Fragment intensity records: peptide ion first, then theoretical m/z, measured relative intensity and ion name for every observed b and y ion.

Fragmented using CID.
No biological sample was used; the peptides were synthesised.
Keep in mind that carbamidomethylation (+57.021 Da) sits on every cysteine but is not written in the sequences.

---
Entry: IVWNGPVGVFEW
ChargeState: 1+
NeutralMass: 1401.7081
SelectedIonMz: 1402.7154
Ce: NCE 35
peakList:
- [399.239, 3, "b3"]
- [481.208, 22, "y3"]
- [513.282, 8, "b4"]
- [570.303, 33, "b5"]
- [580.277, 15, "y4"]
- [637.298, 53, "y5"]
- [667.356, 19, "b6"]
- [736.366, 36, "y6"]
- [766.425, 205, "b7"]
- [823.446, 70, "b8"]
- [833.419, 507, "y7"]
- [890.441, 801, "y8"]
- [922.515, 757, "b9"]
- [1004.484, 365, "y9"]
- [1069.583, 380, "b10"]
- [1190.563, 1000, "y10"]
- [1198.625, 999, "b11"]
- [1289.631, 15, "y11"]

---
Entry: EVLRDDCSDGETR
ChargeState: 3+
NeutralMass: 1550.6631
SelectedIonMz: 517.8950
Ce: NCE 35
peakList:
- [175.119, 68, "y1"]
- [203.108, 80, "y3++"]
- [229.118, 33, "b2"]
- [276.167, 208, "y2"]
- [289.132, 148, "y5++"]
- [307.169, 2, "b5++"]
- [332.648, 206, "y6++"]
- [342.202, 19, "b3"]
- [364.682, 331, "b6++"]
- [405.209, 170, "y3"]
- [412.664, 446, "y7++"]
- [462.231, 1000, "y4"]
- [488.214, 154, "b8++"]
- [498.303, 63, "b4"]
- [527.691, 164, "y9++"]
- [545.727, 125, "b9++"]
- [574.238, 31, "b10++"]
- [577.258, 771, "y5"]
- [605.741, 262, "y10++"]
- [613.330, 20, "b5"]
- [638.759, 39, "b11++"]
- [662.283, 420, "y11++"]
- [664.290, 625, "y6"]
- [689.283, 59, "b12++"]
- [728.357, 42, "b6"]
- [824.320, 143, "y7"]
- [888.388, 48, "b7"]
- [939.347, 8, "y8"]
- [975.420, 2, "b8"]
- [1054.374, 3, "y9"]

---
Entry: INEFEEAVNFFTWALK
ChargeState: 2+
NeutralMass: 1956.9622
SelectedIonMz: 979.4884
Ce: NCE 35
peakList:
- [331.234, 106, "y3"]
- [357.177, 72, "b3"]
- [504.245, 81, "b4"]
- [513.774, 58, "y8++"]
- [517.313, 161, "y4"]
- [563.308, 258, "y9++"]
- [618.361, 333, "y5"]
- [633.288, 31, "b5"]
- [663.348, 19, "y11++"]
- [762.330, 97, "b6"]
- [765.429, 505, "y6"]
- [801.404, 489, "y13++"]
- [833.368, 458, "b7"]
- [865.925, 516, "y14++"]
- [912.498, 276, "y7"]
- [932.436, 429, "b8"]
- [1026.541, 1000, "y8"]
- [1046.479, 101, "b9"]
- [1125.609, 544, "y9"]
- [1193.547, 224, "b10"]
- [1196.646, 390, "y10"]
- [1325.689, 284, "y11"]
- [1340.616, 139, "b11"]
- [1441.663, 49, "b12"]
- [1454.731, 297, "y12"]
- [1601.800, 172, "y13"]
- [1627.743, 143, "b13"]
- [1698.780, 47, "b14"]
- [1730.842, 56, "y14"]
- [1811.864, 176, "b15"]

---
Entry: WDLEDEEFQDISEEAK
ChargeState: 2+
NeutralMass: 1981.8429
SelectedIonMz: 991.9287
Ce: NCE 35
peakList:
- [302.114, 65, "b2"]
- [347.193, 70, "y3"]
- [415.198, 72, "b3"]
- [460.222, 2, "y8++"]
- [476.235, 112, "y4"]
- [533.756, 11, "y9++"]
- [544.240, 142, "b4"]
- [563.267, 954, "y5"]
- [598.278, 27, "y10++"]
- [659.267, 192, "b5"]
- [676.351, 293, "y6"]
- [720.312, 22, "y12++"]
- [788.310, 211, "b6"]
- [791.378, 771, "y7"]
- [841.376, 405, "y14++"]
- [917.352, 342, "b7"]
- [919.437, 625, "y8"]
- [1064.421, 236, "b8"]
- [1066.505, 1000, "y9"]
- [1192.479, 324, "b9"]
- [1195.548, 667, "y10"]
- [1307.506, 252, "b10"]
- [1324.590, 476, "y11"]
- [1420.590, 404, "b11"]
- [1439.617, 573, "y12"]
- [1507.622, 94, "b12"]
- [1568.660, 294, "y13"]
- [1636.665, 96, "b13"]
- [1681.744, 86, "y14"]
- [1765.708, 117, "b14"]
- [1796.771, 29, "y15"]
- [1836.745, 93, "b15"]